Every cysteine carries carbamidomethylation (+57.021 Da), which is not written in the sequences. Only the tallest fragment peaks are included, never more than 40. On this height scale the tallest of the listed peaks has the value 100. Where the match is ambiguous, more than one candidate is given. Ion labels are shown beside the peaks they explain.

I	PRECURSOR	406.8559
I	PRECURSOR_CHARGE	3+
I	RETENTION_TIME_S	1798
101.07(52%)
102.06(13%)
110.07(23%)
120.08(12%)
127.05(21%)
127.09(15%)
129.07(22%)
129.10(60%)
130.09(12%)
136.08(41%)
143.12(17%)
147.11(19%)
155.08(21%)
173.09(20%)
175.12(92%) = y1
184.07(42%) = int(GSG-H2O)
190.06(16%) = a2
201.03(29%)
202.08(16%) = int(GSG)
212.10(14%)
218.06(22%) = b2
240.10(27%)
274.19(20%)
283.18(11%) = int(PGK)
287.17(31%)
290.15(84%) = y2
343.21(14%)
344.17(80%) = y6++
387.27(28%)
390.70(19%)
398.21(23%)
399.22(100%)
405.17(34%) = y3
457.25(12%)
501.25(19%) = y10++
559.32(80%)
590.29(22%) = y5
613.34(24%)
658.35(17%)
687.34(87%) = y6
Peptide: GCGSGLPGKN(deam)DR 99%
Elemental formula: C47H79N17O19S | Precursor mass error: -0.0 ppm | Explained intensity: 40% | Bonds covered: 6 of 11 | Protein: Ly6/PLAUR domain-containing protein 3 (LYPD3, O95274) | Position in protein: 81-92 | Organism: Homo sapiens | Precursor neutral mass: 1217.546 Da

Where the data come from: The sample originates from Homo sapiens. Proteins were proteolysed with trypsin. Dissociation method: HCD.